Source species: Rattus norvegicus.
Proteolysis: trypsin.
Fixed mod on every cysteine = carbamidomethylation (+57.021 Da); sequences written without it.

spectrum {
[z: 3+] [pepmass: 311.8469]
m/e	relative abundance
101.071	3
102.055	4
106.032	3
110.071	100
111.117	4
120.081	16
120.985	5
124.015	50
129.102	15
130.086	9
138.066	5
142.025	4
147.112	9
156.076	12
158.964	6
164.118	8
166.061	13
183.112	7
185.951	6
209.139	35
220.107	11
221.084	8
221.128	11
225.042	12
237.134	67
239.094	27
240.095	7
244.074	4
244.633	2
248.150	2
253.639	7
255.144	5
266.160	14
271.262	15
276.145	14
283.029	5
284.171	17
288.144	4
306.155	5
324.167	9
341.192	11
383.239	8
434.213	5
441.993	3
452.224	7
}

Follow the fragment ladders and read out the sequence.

Neutral precursor mass: 932.519 Da, from m/z 311.8469 at charge 3+.

y series | from C-terminus | start H2O + H+ (19.018):
y1 147.112: +128.094 = K
y2 284.171: +137.059 = H
y3 383.239: +99.068 = V
Subtract the last y ion from the whole peptide (MH+): 550.29 = a gap (residues unknown)

b fragments, read from the N-terminus, starting with one proton (1.007):
b2 237.134: +236.127 = a gap, perhaps H + V
b3 324.167: +87.033 = S
b4 452.224: +128.057 = Q

From b 452.224, y 383.239 and the neutral mass: 99.07 = V

Putting the steps together: [gap 236.127]SQVVHK. This is not a full sequence.

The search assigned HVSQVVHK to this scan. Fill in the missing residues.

The gap of 236.127 is HV, calculated 236.127.
The peptide's calculated mass is 932.519 Da.

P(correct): 99%
Annotated peaks: 101.071 (imm(Q)) | 110.071 (imm(H)) | 129.102 (y1-H2O) | 130.086 (y1-NH3) | 147.112 (y1) | 209.139 (a2) | 237.134 (b2) | 266.160 (y2-H2O) | 284.171 (y2) | 306.155 (b3-H2O) | 324.167 (b3) | 383.239 (y3) | 434.213 (b4-H2O) | 452.224 (b4)